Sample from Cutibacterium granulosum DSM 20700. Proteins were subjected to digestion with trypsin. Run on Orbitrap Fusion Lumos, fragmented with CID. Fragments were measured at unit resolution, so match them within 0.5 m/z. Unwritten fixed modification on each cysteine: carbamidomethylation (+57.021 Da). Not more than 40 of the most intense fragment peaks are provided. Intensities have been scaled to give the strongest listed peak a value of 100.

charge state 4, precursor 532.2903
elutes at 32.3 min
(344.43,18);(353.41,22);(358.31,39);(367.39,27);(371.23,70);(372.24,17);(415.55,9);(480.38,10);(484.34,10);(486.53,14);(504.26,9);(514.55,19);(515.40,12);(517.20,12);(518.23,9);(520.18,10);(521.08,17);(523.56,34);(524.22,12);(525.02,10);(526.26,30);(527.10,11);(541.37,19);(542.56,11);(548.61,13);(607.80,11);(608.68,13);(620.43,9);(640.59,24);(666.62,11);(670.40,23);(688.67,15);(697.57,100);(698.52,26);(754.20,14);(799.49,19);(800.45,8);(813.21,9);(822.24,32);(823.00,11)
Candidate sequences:
1. HKVPGTINTEHLEEGLPVR (confidence 99%)
Modified residues: none
Elemental formula: C93H152N28O29
Explained intensity: 49%
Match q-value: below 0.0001
Assigned peaks: {"697.57": "y12^2", "371.23": "y3", "822.24": "b15^2", "367.39": "b7^2", "640.59": "y11^2", "670.40": "y6", "541.37": "y5", "799.49": "y7", "372.24": "y3 13C", "754.20": "y13^2", "607.80": "b11^2", "484.34": "y4", "620.43": "b6", "800.45": "y7 13C"}